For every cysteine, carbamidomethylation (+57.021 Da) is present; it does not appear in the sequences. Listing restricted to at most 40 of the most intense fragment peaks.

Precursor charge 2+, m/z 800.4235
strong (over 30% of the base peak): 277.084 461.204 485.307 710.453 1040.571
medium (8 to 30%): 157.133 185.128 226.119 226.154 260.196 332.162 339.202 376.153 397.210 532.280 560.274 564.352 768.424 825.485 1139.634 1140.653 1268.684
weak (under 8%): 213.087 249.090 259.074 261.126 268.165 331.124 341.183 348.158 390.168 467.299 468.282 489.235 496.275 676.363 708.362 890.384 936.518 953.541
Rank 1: ALM(+15.99)EVSQDPKPQIK
P(correct): 0.99
Modifications: oxidation on M3
Molecular formula: C69H118N18O23S
Precursor mass error: -0.8 ppm
Explained intensity: 98%
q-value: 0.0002
Precursor neutral mass: 1598.832 Da
Explained peaks: a(2) 157.133, b(2) 185.128, internal-DP 213.087, internal-PQ 226.119, internal-PK 226.154, internal-M(+15.99)E-28 249.090, internal-M(+15.99)E-18 259.074, y(2) 260.196, internal-LM(+15.99) 261.126, b(3)-64 268.165, internal-M(+15.99)E 277.084, internal-SQD 331.124, b(3) 332.162, internal-PQI 339.202, internal-DPK 341.183, internal-M(+15.99)EV 376.153, internal-LM(+15.99)E 390.168, b(4)-64 397.210, b(4) 461.204, y(4)-18 467.299, y(4)-17 468.282, y(4) 485.307, internal-LM(+15.99)EV 489.235, b(5)-64 496.275, a(5) 532.280, b(5) 560.274, internal-PKPQI 564.352, y(12)-64(2+) 676.363, y(12)(2+) 708.362, y(6) 710.453, prec-64(2+) 768.424, y(7) 825.485, b(8) 890.384, y(8)-17 936.518, y(8) 953.541, y(9) 1040.571, y(10) 1139.634, y(11) 1268.684

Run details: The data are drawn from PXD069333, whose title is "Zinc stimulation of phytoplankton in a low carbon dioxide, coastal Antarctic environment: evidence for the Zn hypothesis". Recorded for this sample: organism: marine phytoplankton community (marine metagenome); material: seawater particulate biomass on GFF filter; setting: coastal Antarctic surface ocean, shipboard incubation. Proteins were proteolysed with trypsin. Measured on Orbitrap Fusion.